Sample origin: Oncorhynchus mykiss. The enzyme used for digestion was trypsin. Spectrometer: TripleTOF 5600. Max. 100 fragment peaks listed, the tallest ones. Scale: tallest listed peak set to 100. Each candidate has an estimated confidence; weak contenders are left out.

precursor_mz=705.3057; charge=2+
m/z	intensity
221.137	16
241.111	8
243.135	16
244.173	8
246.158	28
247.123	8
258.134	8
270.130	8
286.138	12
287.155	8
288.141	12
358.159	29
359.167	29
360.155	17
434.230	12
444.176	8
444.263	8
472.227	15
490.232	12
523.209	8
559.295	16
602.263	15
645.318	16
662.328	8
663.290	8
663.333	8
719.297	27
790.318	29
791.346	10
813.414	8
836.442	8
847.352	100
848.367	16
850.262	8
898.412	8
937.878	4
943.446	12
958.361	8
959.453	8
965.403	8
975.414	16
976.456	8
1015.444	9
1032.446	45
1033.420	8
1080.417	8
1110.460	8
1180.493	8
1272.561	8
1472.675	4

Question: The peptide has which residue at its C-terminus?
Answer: That is arginine (R).

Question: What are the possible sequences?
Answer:
1) ETFGQGAGGDEDAR 0.90

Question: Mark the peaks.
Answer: y2+ at 246.158, y4+ at 490.232, y7+ at 719.297, y7++ at 360.155, y8+ at 790.318, y9+ at 847.352, y10+ at 975.414, y11+ at 1032.446, y4-H2O+ at 472.227, b6-H2O+ at 602.263

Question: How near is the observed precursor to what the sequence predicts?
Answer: That is an error of +8.0 ppm, since the calculated m/z is 705.3000.

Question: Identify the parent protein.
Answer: Transformer 2 alpha homolog (tra2a, A0A060X9J7), residues 110 to 123.

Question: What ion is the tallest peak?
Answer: At m/z 847.352: y9+, corresponding to the last 9 residues (GAGGDEDAR), charge 1+.